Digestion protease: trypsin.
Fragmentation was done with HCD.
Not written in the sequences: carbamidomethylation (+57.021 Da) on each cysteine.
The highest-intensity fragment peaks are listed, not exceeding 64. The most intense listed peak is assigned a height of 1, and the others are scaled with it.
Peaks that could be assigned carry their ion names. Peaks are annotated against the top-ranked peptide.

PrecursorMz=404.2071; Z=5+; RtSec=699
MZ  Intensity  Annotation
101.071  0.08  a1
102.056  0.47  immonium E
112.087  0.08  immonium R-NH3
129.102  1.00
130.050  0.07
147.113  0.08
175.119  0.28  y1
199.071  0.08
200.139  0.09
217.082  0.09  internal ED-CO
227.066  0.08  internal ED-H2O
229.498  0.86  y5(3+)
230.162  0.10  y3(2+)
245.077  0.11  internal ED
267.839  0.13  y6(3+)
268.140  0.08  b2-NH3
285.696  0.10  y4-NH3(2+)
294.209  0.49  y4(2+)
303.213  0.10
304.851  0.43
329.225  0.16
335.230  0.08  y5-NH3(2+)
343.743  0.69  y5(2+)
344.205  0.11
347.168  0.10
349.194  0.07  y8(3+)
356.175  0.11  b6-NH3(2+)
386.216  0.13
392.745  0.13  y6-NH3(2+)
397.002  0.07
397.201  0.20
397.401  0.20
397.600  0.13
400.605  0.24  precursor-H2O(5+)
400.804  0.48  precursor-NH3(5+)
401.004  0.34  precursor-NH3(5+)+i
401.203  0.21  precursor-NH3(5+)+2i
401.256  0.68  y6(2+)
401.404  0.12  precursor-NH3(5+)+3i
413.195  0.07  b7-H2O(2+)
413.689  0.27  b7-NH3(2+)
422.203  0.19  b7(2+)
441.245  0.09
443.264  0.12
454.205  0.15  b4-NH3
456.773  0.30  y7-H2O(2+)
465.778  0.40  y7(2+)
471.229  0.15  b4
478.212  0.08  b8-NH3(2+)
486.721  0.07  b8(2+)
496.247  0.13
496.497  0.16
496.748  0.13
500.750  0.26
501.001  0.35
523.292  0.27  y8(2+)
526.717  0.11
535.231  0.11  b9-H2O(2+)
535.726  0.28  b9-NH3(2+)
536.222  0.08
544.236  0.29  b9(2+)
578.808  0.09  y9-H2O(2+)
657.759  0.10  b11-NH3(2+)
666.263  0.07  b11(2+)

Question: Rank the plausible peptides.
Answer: QRGEKEDEDEDVKKRR
Probability correct: 99%

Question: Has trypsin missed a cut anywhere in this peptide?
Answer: 5; cleavage was missed after R2, K5, K13, K14 and R15.

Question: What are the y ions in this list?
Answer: y1, y3, y4, y5, y6, y7 and y8.